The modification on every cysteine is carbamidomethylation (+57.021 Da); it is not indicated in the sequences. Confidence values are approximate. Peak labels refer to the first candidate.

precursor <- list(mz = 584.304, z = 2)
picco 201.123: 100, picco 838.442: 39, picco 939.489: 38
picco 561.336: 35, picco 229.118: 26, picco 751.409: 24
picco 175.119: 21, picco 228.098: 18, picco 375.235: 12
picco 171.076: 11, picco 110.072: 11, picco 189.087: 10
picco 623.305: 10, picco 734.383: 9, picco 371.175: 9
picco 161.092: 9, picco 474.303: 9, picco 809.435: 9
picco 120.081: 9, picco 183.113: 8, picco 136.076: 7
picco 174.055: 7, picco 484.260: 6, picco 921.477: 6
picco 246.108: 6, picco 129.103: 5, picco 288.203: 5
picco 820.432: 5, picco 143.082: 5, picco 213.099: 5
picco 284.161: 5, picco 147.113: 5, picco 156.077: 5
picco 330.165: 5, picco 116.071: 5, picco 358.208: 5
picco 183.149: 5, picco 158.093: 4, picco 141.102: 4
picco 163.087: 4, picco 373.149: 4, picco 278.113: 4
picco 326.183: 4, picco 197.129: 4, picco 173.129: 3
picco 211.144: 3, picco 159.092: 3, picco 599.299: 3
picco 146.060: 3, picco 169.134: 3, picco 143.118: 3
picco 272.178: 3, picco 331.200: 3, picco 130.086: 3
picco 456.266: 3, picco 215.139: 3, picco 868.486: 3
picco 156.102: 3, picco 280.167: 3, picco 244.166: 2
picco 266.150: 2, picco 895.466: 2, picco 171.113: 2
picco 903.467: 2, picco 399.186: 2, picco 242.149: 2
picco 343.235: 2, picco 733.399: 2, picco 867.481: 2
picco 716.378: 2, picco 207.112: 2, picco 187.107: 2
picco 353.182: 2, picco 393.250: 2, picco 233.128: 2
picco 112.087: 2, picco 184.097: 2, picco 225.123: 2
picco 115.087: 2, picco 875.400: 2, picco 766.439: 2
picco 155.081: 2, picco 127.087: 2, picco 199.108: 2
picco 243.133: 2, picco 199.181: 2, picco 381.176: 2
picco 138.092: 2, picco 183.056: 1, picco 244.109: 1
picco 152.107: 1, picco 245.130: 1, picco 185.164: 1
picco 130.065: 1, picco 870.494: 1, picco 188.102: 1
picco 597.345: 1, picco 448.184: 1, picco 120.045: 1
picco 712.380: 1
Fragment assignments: 175.119 -> y1 +R; 288.203 -> y2 +L; 375.235 -> y3 +S; 474.303 -> y4 +V; 561.336 -> y5 +S; 751.409 -> y6 +W[Trp->Kynurenin]; 838.442 -> y7 +S; 939.489 -> y8 +T; 229.118 -> b2 +DL; 330.165 -> b3 +T; 158.093 -> y1-17; 358.208 -> y3-17; 733.399 -> y6-18; 734.383 -> y6-17; 820.432 -> y7-18; 921.477 -> y8-18; 399.186 -> b4-18; 201.123 -> a2; 161.092 -> internal-TS-28; 171.076 -> internal-TS-18; 187.107 -> internal-SV; 189.087 -> internal-TS; 197.129 -> internal-LT-18; 215.139 -> internal-LT; 278.113 -> internal-SW[Trp->Kynurenin]; 112.087 -> immonium R-17; 159.092 -> immonium W
Peptide candidates:
1. DLTSW[Trp->Kynurenin]SVSLR | fairly confident, 90%
Modifications: oxidation to kynurenine on W5 | Share of listed intensity explained: 61% | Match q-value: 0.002

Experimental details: The study's record names Spodoptera frugiperda and Trichoplusia ni. Recorded for this sample: strain: Sf21; material: cells; extract: tryptic peptides, high pH reversed-phase prefractionated; method: MaxQuant Andromeda peak list, HCD FTMS. Protein cleavage by trypsin. Multiply charged fragments may be listed at their singly charged m/z, since the data were charge-deconvoluted.